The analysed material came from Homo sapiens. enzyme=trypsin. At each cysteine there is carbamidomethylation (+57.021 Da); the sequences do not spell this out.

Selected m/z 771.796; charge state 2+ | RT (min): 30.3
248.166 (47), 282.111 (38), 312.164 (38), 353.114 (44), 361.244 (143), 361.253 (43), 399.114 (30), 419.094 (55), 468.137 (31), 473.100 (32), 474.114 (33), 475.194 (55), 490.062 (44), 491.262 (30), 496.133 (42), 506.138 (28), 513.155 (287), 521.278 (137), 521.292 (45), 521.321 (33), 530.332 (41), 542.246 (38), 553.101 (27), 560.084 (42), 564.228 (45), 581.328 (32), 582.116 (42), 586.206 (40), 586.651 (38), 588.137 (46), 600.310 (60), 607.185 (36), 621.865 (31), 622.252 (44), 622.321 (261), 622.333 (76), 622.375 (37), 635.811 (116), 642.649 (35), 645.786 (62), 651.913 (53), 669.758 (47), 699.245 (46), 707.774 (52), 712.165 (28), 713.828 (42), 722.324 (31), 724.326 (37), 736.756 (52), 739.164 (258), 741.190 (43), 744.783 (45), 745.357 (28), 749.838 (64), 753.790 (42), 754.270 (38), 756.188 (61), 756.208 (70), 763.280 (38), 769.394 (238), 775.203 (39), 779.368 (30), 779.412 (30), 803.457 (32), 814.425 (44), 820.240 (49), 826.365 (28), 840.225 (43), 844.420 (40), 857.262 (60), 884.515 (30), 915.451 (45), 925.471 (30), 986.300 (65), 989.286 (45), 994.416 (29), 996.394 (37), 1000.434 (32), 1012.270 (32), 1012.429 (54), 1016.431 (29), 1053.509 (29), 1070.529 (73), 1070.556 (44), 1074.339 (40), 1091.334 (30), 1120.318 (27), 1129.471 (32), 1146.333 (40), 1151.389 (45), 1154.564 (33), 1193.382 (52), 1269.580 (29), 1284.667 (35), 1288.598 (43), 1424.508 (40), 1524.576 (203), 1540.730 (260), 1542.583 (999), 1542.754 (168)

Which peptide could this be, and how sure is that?
EGDNDY(+79.97)FTCITK (very high)

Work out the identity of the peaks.
1542.583: prec; 513.155: b5-H2O; 622.321: y5; 769.394: y6; 361.244: y3; 521.278: y4; 756.188: b6-H2O; 1012.429: y7; 669.758: y10-H2O^2; 588.137: int DNDY(+79.97); 564.228: y8^2; 763.280: prec-NH3^2; 607.185: int DY(+79.97)FT; 399.114: b4-NH3; 994.416: y7-H2O

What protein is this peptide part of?
DnaJ homolog subfamily C member 2 (DNAJC2, Q99543), residues 132 to 143.

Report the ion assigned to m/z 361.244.
m/z 361.244, ion y3, the last 3 residues (ITK), charge 1+.

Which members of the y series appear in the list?
y3, y4, y5, y6, y7 and y8.

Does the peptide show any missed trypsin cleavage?
There are none.